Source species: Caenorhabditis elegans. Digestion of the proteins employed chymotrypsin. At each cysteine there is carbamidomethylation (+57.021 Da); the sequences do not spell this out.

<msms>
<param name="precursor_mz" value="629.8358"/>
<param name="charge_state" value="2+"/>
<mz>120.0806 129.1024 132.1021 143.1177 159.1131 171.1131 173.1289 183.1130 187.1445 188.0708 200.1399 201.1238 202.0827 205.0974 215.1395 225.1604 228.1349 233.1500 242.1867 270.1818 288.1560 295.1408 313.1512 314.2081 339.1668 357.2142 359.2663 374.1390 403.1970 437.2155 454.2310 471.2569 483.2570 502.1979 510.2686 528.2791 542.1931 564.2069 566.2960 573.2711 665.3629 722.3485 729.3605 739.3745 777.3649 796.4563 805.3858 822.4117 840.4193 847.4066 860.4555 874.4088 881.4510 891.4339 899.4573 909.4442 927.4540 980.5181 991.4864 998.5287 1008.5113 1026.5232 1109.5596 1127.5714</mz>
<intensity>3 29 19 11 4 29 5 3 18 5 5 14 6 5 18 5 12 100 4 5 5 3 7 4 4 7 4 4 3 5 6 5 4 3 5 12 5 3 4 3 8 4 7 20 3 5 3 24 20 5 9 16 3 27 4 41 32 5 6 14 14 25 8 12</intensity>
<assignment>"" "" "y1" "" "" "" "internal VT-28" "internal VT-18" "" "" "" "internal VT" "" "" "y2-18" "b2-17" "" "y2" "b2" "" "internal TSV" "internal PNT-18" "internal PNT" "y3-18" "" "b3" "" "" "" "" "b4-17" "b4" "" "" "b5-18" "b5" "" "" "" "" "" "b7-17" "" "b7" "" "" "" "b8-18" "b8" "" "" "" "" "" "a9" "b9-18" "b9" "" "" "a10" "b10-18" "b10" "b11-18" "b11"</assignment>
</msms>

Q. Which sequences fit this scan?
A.
- KLDNGPNTSVTL (99%)

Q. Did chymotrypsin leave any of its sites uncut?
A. Yes, 1: after L2.

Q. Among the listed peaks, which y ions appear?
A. y1 and y2.

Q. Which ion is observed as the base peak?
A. The m/z 233.1500 peak is y2, meaning the last 2 residues (TL), charge 1+.

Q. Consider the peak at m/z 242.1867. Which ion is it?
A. That's b2 at m/z 242.1867, in other words the first 2 residues (KL), charge 1+.